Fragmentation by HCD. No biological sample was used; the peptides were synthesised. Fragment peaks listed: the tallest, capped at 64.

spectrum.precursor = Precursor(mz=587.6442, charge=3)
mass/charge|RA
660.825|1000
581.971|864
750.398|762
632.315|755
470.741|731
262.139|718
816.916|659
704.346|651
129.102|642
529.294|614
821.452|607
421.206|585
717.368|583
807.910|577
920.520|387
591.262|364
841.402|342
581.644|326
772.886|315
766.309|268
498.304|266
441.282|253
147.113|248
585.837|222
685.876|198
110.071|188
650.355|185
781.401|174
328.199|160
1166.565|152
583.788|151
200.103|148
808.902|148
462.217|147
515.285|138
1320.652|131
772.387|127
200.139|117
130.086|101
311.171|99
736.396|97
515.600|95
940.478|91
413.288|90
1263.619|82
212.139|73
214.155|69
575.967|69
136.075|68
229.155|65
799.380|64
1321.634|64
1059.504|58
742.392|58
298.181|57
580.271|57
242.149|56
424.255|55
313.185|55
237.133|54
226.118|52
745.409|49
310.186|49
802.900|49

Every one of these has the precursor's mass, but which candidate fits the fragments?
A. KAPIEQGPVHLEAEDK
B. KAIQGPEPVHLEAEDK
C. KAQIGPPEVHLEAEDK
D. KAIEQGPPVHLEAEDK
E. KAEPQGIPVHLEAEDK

Choose C, KAQIGPPEVHLEAEDK. The counts of b and y ions that match are 20 for A, 29 for B, 31 for C, 20 for D and 20 for E.

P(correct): 0.99
Fragment annotation:
* 660.825 = y12++
* 581.971 = prec-NH3+++
* 750.398 = b14++
* 632.315 = y11++
* 470.741 = y8++
* 262.139 = y2
* 816.916 = y15++
* 704.346 = y6
* 129.102 = y1-H2O
* 529.294 = b10++
* 821.452 = b8
* 421.206 = y7++
* 717.368 = y13++
* 807.910 = b15++
* 920.520 = b9
* 591.262 = y5
* 841.402 = y7
* 581.644 = prec-H2O+++
* 772.886 = y14-NH3++
* 498.304 = b5
* 441.282 = b4
* 147.113 = y1
* 585.837 = b11++
* 685.876 = b13++
* 110.071 = imm H
* 650.355 = b12++
* 781.401 = y14++
* 328.199 = b3
* 1166.565 = y10
* 583.788 = y10++
* 200.103 = internal-AQ
* 462.217 = y4
* 1320.652 = y12
* 772.387 = y14-H2O++
* 200.139 = b2
* 130.086 = y1-NH3
* 311.171 = b3-NH3
* 940.478 = y8
* 413.288 = a4
* 1263.619 = y11
* 212.139 = b4-H2O++
* 214.155 = internal-QI-CO
* 298.181 = b6++
* 242.149 = internal-QI
* 424.255 = b4-NH3
* 313.185 = internal-AQI
* 237.133 = internal-VH
* 310.186 = b3-H2O